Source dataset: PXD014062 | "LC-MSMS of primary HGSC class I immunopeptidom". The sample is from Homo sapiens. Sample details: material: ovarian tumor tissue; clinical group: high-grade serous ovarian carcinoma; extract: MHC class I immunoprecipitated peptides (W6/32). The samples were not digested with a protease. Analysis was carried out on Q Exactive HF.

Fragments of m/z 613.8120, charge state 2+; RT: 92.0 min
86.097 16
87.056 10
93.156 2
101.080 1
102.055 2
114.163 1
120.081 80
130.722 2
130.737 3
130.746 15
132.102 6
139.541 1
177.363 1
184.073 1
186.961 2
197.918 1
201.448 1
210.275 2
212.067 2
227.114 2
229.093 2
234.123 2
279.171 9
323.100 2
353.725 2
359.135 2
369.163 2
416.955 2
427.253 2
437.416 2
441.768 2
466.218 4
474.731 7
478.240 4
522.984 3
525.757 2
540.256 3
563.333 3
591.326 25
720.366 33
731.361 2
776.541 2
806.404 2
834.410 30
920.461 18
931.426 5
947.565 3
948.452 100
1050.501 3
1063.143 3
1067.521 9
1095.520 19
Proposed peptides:
1. SRFSLENNFL - 99%
Modified residues: none; Monoisotopic mass: 1225.6091 Da; Precursor mass error: +0.3 ppm; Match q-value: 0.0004; Protein: Signal transducer and activator of transcription 1-alpha/beta (STAT1, P42224); Position in protein: 69-78; Neutral mass: 1225.609 Da
Labelled peaks: Imm-L/I = 86.097; Imm-N = 87.056; Imm-E = 102.055; Imm-F = 120.081; y1 = 132.102; b2-17 = 227.114; internal NN = 229.093; y2 = 279.171; b8-17^2 = 466.218; b8^2 = 474.731; b4 = 478.240; a5 = 563.333; b5 = 591.326; b6 = 720.366; b7 = 834.410; a8 = 920.461; b8-17 = 931.426; b8 = 948.452; a9 = 1067.521; b9 = 1095.520